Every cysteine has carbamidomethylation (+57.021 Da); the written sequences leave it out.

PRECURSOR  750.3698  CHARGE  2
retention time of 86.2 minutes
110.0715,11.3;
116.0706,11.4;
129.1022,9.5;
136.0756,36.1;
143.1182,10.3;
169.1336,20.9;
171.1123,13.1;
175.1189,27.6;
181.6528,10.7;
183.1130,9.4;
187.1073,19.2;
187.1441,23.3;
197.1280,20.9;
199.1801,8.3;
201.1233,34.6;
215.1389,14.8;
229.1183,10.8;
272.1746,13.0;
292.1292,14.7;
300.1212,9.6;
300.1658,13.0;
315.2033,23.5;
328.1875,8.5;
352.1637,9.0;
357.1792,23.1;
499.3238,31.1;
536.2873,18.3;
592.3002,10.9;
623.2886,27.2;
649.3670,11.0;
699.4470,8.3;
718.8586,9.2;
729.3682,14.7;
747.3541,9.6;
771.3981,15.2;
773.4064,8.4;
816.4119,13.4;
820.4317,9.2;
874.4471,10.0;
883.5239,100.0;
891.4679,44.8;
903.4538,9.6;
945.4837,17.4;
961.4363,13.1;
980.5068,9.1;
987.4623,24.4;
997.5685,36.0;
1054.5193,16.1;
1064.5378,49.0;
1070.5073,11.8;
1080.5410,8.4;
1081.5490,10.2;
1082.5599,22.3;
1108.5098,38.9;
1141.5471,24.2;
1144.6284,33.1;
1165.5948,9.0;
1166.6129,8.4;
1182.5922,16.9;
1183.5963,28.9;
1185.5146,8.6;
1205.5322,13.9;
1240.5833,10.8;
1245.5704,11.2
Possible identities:
* DHVLALNGAYQMAP [99%]
PTMs: none
Theoretical neutral mass: 1498.7238 Da
Error: +0.8 ppm
Explained intensity: 17%
From protein: Probable acyl-CoA dehydrogenase FadE4 (fadE4, P96414)
Location: 555-568
Order not shown by the fragments: D1-V3, L4-A5, N7-G8, Y10-Q11
Fragment matches: immonium H at 110.07, y1 at 116.07, immonium Y at 136.08, y2 at 187.11, b3 at 352.16, b5 at 536.29, b6 at 649.37, b8 at 820.43, b9-NH3 at 874.45, b9 at 891.47, b11 at 1182.59

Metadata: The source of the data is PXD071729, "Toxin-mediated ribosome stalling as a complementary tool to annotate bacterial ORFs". Species: Mycobacterium tuberculosis H37Rv. Proteins were digested with trypsin. The data come from Orbitrap Eclipse.